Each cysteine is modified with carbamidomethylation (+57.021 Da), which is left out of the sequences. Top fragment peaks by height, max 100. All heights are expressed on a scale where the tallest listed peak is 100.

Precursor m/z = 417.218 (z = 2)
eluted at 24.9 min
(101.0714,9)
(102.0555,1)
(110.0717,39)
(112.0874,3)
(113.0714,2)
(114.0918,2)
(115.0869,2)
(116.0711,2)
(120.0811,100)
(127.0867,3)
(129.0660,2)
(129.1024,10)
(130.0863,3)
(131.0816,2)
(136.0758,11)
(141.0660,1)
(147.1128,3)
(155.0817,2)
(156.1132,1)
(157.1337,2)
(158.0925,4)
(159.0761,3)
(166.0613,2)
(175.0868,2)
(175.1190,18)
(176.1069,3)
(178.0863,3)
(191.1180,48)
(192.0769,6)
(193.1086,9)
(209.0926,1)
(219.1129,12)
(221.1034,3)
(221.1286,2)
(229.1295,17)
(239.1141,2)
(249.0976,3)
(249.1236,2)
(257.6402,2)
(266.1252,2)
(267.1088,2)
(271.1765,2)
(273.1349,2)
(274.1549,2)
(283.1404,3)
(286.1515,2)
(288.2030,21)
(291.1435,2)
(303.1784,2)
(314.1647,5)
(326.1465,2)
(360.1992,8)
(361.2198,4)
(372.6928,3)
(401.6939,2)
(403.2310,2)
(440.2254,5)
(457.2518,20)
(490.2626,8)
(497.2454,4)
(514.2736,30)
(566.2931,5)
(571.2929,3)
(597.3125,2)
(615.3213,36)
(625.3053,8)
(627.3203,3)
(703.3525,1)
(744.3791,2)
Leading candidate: AFTGPGQR (99%)
PTMs: none
From protein: Ig mu chain C region (IGHM, A0A3Q2H908)
Location: 248-255
Species: Equus caballus
Observed mass: 832.421 Da
Cleavage: one end was not made by the enzyme
Stretches of unproven order: A1-F2
Ion assignments:
  101.07 imm Q
  112.09 imm R-NH3
  120.08 imm F
  127.09 int GP-CO
  131.08 int TG-CO
  141.07 int TG-H2O
  155.08 int GP
  158.09 y1-NH3
  159.08 int TG
  175.12 y1
  191.12 a2
  219.11 b2
  229.13 y4²⁺
  249.12 y5-NH3²⁺
  257.64 y5²⁺
  283.14 int PGQ
  286.15 y2-NH3
  303.18 y2
  360.20 y3
  372.69 y7-H2O²⁺
  440.23 y4-NH3
  457.25 y4
  497.25 y5-NH3
  514.27 y5
  597.31 y6-H2O
  615.32 y6
  744.38 y7-H2O

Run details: The sample originates from Equus caballus. The sample: material: synovial fluid; extract: ProteoMiner depleted. Proteins were cut into peptides with trypsin. MS/MS acquired on Q Exactive.